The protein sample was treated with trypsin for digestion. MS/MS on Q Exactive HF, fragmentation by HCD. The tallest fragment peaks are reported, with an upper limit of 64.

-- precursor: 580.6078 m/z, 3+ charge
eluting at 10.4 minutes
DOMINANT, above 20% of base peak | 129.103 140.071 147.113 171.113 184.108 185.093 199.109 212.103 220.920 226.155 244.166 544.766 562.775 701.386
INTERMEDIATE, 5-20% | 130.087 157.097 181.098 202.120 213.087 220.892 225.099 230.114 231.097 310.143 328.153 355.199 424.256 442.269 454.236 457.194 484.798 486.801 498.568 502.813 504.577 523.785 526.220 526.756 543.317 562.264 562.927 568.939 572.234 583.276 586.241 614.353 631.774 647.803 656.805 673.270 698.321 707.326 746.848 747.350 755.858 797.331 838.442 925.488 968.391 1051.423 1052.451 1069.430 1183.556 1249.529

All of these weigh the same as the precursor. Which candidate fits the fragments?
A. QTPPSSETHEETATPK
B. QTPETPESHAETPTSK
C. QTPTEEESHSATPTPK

Candidate C: QTPTEEESHSATPTPK. How many b and y ions match? 5 for A, 5 for B and 13 for C.

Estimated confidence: 0.99
Interpreted peaks:
  129.103 y1-H2O
  130.087 y1-NH3
  147.113 y1
  202.120 a2
  212.103 b2-H2O
  213.087 b2-NH3
  226.155 y2-H2O
  230.114 b2
  244.166 y2
  310.143 b3-NH3
  328.153 int PTE
  424.256 y4-H2O
  442.269 y4
  454.236 y9-H2O^2+
  457.194 int PTEE
  543.317 y5
  583.276 y11-H2O^2+
  586.241 int PTEEE
  614.353 y6
  647.803 y12-H2O^2+
  656.805 y12^2+
  673.270 int PTEEES
  698.321 y13-H2O^2+
  701.386 y7
  707.326 y13^2+
  746.848 y14-H2O^2+
  747.350 y14-NH3^2+
  755.858 y14^2+
  797.331 b7-H2O
  838.442 y8
  925.488 y9
  1183.556 y11